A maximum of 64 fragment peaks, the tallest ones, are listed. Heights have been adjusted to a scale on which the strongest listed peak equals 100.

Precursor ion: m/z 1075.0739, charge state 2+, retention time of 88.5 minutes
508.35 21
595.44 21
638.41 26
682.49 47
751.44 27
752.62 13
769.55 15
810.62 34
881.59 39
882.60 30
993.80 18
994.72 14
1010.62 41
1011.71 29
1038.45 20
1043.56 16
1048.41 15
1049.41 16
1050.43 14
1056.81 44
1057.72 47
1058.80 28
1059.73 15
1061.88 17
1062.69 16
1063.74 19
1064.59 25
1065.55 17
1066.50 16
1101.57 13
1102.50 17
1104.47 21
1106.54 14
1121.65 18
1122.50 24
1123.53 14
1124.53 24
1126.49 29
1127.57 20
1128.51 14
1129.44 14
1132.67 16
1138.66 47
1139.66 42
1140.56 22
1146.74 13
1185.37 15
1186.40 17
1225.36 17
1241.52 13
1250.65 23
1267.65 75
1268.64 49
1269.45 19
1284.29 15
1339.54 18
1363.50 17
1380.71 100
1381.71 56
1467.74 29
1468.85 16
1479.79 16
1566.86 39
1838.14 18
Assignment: INEILSVLEQEAQSSTLFK, probability 99%
Formula: C95H157N23O33
Monoisotopic mass: 2148.1314 Da
Explained intensity: 44%
Bonds covered: 11 of 18
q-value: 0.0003
Species: Mus musculus
Order taken from the database: I1-L5, T16-K19
Fragment ions: {"508.35": "y4", "595.44": "y5", "682.49": "y6", "751.44": "b7-H2O", "752.62": "b7-H2O 13C", "769.55": "b7", "810.62": "y7", "881.59": "y8", "882.60": "b8", "1010.62": "y9", "1121.65": "b10-H2O or y10-NH3", "1138.66": "y10", "1250.65": "y11-NH3 or b11-H2O", "1267.65": "y11", "1380.71": "y12", "1381.71": "y12 13C", "1467.74": "b13", "1468.85": "b13 13C", "1479.79": "y13", "1566.86": "y14"}

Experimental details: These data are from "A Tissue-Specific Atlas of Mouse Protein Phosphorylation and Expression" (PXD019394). Species sampled: Mus musculus. The sample: run type: fraction series; material: brain; extract: whole proteome, in-gel tryptic digest; fraction: 1. The proteins had been digested by trypsin. Instrument: LTQ Orbitrap (fragmentation by CID). Low-resolution MS/MS; allow 0.5 m/z on fragment masses.